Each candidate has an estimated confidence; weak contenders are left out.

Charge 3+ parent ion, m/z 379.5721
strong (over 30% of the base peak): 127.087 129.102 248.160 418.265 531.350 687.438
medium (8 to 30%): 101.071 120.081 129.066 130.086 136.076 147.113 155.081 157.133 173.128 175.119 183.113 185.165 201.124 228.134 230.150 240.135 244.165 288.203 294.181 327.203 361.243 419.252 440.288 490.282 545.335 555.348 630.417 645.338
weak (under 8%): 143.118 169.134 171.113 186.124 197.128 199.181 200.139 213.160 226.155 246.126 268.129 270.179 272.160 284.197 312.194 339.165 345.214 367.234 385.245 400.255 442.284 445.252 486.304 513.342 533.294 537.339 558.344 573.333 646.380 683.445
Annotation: 147.113 is y1 +K, 244.165 is y2 +P, 345.214 is y3 +T, 555.348 is y5 +PL, 683.445 is y6 +K, 442.284 is y8++ +SI, 155.081 is b2 +GP, 129.102 is y1-H2O, 130.086 is y1-NH3, 327.203 is y3-H2O, 440.288 is y4-H2O, 537.339 is y5-H2O, 127.087 is a2, 226.155 is a3
Peptide matches: {"GPVSIKPLTPK": 0.99}
PTMs: none
Molecular formula: C53H93N13O14
Monoisotopic mass: 1135.6965 Da
Error: -1.8 ppm
Cleavages seen: 7 of 10
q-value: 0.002
Source protein: PDZ domain-containing protein (DPMN_024123, A0A9D4RAH7)
Protein positions: 88-98
Neutral mass: 1135.694 Da
Cleavage: one end was not made by the enzyme
Order not fixed by the main ion series: G1-P2, S4-I5, P7-L8

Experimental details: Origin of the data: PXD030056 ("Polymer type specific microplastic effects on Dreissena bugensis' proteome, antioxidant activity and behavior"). The sample was taken from Dreissena rostriformis bugensis. Experimental condition: material: digestive gland. Proteins were proteolysed with trypsin. Data acquired on Q Exactive HF-X.